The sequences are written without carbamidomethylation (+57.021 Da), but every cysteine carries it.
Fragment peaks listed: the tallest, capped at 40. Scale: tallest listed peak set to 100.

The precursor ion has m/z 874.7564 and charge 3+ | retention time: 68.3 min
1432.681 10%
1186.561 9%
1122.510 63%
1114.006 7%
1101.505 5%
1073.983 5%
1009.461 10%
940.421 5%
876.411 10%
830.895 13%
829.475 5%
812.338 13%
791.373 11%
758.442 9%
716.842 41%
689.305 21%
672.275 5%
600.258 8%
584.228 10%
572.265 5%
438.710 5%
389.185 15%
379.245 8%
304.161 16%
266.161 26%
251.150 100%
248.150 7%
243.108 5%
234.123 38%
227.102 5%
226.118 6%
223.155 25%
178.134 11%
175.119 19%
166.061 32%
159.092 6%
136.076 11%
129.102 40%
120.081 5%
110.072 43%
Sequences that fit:
1. LHKPENQDIDWGALEGETREER: good, 90%
Modifications: none; Monoisotopic mass: 2621.2470 Da; Precursor error: +0.1 ppm; Intensity explained: 66%; Measured neutral mass: 2621.247 Da; Order taken from the database: L1-H2, N6-D8, I9-D10, W11-E15, G16-E20
Fragment assignments:
175.12 → y1
304.16 → y2
876.41 → y7
438.71 → y7++
1432.68 → y12
716.84 → y12++
830.90 → y14++
1009.46 → y17++
1073.98 → y18++
1122.51 → y19++
1186.56 → y20++
791.37 → y20+++
251.15 → b2
379.25 → b3
1101.51 → y9-NH3
1114.01 → y19-NH3++
223.16 → a2
227.10 → internal-PE
243.11 → internal-NQ
266.16 → internal-HK
584.23 → internal-PENQD
110.07 → Imm-H
159.09 → Imm-W

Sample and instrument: The sample was prepared from Homo sapiens. The study maps proteome changes in primary human peripheral blood mononuclear cells after inflammatory stimulation and after additional treatment with the anti-inflammatory drug dexamethasone. This dataset holds only the cytoplasmic protein fractions of stimulated, dexamethasone-treated cells from three donors, each measured in several runs. Sample conditions: material: peripheral blood mononuclear cells; treatment: inflammatory stimulation plus dexamethasone; extract: cytoplasmic proteins. Fragmentation type: HCD.